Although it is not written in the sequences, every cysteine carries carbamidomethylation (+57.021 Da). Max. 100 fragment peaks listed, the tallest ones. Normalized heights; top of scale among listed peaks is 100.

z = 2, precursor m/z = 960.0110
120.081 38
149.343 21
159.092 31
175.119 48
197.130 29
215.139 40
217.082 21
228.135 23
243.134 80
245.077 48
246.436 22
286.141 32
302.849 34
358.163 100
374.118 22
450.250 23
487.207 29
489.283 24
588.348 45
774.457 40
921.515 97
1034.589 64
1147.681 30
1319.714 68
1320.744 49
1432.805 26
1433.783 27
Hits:
* IEDELGDLLFSVVNLSR: 0.99
Modified residues: none
Chemical formula: C85H139N21O29
Calculated monoisotopic mass: 1918.0048 Da
Mass error: +1.4 ppm
Explained intensity: 79%
Bond coverage: 11 of 16
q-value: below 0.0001
Source protein: Nucleoside triphosphate pyrophosphohydrolase (mazG, B4EUF4)
Position in protein: 193-209
Neutral mass: 1918.007 Da
Interpreted peaks: 358.163 b3; 921.515 y8; 243.134 b2; 1319.714 y12; 1034.589 y9; 175.119 y1; 245.077 int(ED); 588.348 y5; 774.457 y7; 215.139 a2; 120.081 immonium F; 286.141 int(LGD); 1147.681 y10; 487.207 b4; 1432.805 y13; 489.283 y4; 228.135 int(NL); 374.118 int(EDE); 217.082 int(ED-CO)

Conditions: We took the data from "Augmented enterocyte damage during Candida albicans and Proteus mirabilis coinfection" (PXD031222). Species listed for the study: Candida albicans and Proteus mirabilis HI4320. Pellets were bead-beaten in SDS lysis buffer; supernatants were concentrated on C4 SPE. Proteins were reduced, alkylated, acetone-precipitated and digested with trypsin/LysC. Nano-LC on a 50 cm C18 column, positive ESI, Q Exactive HF data-dependent Top15 HCD, label-free. Experimental condition: strain: HI4320; medium: KBM cell culture medium; treatment: none (unconditioned medium); time: 5 h. The protease used was trypsin. Spectra were acquired on Q Exactive HF.